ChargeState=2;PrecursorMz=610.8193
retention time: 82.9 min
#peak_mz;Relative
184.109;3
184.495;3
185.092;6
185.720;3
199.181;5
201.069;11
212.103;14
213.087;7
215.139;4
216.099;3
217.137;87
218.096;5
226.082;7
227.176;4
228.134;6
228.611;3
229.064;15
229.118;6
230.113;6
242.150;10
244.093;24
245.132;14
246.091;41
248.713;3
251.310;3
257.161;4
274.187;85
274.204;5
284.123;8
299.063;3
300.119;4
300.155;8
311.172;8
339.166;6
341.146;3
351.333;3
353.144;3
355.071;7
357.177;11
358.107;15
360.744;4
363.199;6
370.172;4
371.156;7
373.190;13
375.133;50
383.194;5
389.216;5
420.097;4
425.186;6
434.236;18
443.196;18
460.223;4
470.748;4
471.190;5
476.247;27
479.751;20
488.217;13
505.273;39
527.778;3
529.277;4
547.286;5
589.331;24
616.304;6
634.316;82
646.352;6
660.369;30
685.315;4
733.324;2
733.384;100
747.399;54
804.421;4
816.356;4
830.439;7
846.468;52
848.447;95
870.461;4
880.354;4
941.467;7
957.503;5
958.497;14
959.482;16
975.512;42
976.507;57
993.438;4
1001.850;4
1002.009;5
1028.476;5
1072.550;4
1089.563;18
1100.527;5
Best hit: MLQTSAISDVR (near certain)
PTMs: none | Precursor mass error: +0.8 ppm | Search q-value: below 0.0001 | From protein: Dihydroorotate dehydrogenase, electron transfer subunit (pyrDII, Q8KB48) | Organism: Chlorobaculum tepidum | Observed mass: 1219.624 Da | Order not shown by the fragments: M1-L2, V10-R11
Peak labels:
- y2, 274.187
- y3, 389.216
- y4, 476.247
- y5, 589.331
- y6, 660.369
- y7, 747.399
- y8, 848.447
- y9, 976.507
- b2, 245.132
- b3, 373.190
- y2-NH3, 257.161
- y8-H2O, 830.439
- y9-H2O, 958.497
- y9-NH3, 959.482
- y9-H2O++, 479.751
- a2, 217.137
Apparently also in the isolation window: MNELVEAATRS (2+, m/z 610.80): b2 246.091, y3 363.199, b3 375.133, y4 434.236, b4 488.217, y5 505.273, y6 634.316, y7 733.384, y8 846.468, y9 975.512

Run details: This sample is of Chlorobaculum tepidum TLS origin. Sample conditions: material: whole cell lysate; time: 40 hours post incubation. Digested with trypsin. Fragmentation: HCD.